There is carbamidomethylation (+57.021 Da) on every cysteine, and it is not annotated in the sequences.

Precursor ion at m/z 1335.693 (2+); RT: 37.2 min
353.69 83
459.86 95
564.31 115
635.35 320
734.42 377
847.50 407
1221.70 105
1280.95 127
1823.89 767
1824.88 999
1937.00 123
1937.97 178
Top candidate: IEHALAVLPPAGATTTEIGDFYVER - 0.60
Neutral mass: 2669.371 Da
Peaks accounted for:
1823.89  y17
564.31  b5
635.35  b6
734.42  b7
847.50  b8
1824.88  y17 13C

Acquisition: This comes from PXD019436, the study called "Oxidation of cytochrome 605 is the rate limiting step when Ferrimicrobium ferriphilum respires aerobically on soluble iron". Sample species: Ferrimicrobium acidiphilum DSM 19497. Experimental condition: strain: DSM 19497; material: cells. Proteins were digested with trypsin. Fragmentation was carried out by HCD, with Orbitrap Fusion as the instrument.